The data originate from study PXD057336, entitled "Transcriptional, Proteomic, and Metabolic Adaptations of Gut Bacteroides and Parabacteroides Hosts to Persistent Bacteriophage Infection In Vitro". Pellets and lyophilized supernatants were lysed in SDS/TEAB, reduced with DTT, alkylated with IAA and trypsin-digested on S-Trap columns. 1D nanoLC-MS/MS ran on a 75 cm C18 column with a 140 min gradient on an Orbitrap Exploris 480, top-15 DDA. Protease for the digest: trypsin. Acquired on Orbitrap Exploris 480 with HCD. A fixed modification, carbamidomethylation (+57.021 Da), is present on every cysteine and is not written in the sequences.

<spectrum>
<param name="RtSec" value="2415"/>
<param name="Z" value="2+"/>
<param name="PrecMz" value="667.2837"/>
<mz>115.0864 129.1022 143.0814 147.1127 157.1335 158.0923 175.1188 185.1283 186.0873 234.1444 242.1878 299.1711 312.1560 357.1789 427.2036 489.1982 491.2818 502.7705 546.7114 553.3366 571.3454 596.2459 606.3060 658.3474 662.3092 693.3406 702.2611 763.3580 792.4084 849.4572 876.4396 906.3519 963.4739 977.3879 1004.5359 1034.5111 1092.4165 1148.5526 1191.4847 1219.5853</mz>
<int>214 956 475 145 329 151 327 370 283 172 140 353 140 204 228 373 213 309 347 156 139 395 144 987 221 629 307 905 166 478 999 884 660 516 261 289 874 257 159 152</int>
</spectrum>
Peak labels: 115.0864 a2, 143.0814 b2, 158.0923 y1-NH3, 175.1188 y1, 357.1789 b4, 427.2036 y3, 489.1982 y8(2+), 546.7114 y9(2+), 596.2459 y10(2+), 702.2611 y5, 906.3519 y7, 977.3879 y8, 1092.4165 y9, 1191.4847 y10
Best candidate: AAVDAGFCDHDR (confidence 99%)
Mass error: +0.9 ppm
Backbone bonds with an ion: 7 of 11
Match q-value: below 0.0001
Residues whose order the peaks leave open: G6-F7, C8-D9, H10-D11
Further peaks fit a co-eluting peptide: ESLKLTTEQER [z=2] - 571.3454 b5, 662.3092 y5, 763.3580 y6, 876.4396 y7, 1004.5359 y8